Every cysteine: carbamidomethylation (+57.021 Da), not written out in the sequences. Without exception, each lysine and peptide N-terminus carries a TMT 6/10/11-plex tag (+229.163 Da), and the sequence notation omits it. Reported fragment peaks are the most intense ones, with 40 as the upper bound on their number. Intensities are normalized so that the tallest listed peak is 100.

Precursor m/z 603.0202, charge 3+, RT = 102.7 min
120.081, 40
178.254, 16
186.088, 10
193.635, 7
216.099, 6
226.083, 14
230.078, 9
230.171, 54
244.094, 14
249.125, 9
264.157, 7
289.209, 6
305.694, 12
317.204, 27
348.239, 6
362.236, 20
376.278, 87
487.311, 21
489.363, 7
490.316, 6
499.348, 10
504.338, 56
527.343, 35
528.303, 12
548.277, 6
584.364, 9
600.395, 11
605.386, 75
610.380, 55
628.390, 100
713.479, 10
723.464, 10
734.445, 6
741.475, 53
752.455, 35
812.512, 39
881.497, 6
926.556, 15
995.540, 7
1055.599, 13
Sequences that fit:
1. SPLTLANEFTQK	0.99
Modified residues: only the fixed ones; Calculated monoisotopic mass: 1806.0293 Da; Error: +5.2 ppm; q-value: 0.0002; From protein: Circadian input-output histidine kinase CikA (Dhaf_4541, B8FWP4); Protein's organism: Desulfitobacterium hafniense; Residues whose order the peaks leave open: P2-L3
Peak labels: 120.081 immonium F | 186.088 int(AN) | 216.099 int(NE-CO) | 226.083 int(NE-H2O) | 230.171 intact tag | 244.094 int(NE) | 249.125 int(FT) | 289.209 a1 | 317.204 b1 | 376.278 y1 | 487.311 y2-NH3 | 499.348 a3 | 504.338 y2 | 527.343 b3 | 600.395 a4 | 605.386 y3 | 610.380 b4-H2O | 628.390 b4 | 713.479 a5 | 723.464 b5-H2O | 734.445 y4-H2O | 741.475 b5 | 752.455 y4 | 812.512 b6 | 881.497 y5 | 926.556 b7 | 995.540 y6 | 1055.599 b8

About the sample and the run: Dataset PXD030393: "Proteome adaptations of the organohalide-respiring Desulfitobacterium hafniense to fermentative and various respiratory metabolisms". Species sampled: Desulfitobacterium hafniense DCB-2. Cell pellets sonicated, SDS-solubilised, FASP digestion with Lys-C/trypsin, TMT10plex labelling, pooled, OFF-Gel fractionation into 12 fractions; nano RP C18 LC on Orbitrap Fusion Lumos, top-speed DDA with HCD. Sample conditions: strain: DCB-2; material: cells; extract: OFF-Gel peptide fraction; fraction: 07. Enzyme used for proteolysis: trypsin. MS instrument: Orbitrap Fusion Lumos | fragmentation: HCD.